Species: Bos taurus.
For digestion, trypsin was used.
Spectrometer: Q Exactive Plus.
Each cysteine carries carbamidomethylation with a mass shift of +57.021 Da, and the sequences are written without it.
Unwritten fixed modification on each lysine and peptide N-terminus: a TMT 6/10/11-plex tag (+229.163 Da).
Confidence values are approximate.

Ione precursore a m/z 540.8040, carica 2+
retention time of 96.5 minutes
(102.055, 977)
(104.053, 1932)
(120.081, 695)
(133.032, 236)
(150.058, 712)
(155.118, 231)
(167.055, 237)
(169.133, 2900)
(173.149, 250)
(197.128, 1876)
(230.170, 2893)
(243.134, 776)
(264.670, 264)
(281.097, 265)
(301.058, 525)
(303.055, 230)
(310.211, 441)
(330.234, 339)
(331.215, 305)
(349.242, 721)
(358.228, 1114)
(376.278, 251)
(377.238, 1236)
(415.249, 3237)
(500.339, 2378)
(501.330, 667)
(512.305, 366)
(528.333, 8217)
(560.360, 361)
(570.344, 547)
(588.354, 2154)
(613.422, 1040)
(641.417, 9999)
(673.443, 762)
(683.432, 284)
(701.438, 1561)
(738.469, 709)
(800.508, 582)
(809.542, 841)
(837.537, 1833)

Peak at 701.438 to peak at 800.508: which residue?
Observed 99.070, residue mass 99.068, matched to valine (V).

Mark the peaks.
immonium M 104.053, y1 150.058, whole tag 230.170, y2 281.097, b1 331.215, b3 501.330, a4 560.360, b4-H2O 570.344, b4 588.354, a5 673.443, b5-H2O 683.432, b5 701.438, b6 800.508

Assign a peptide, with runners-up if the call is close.
TLGSIVMM
Confidence: confident
Other possibilities: -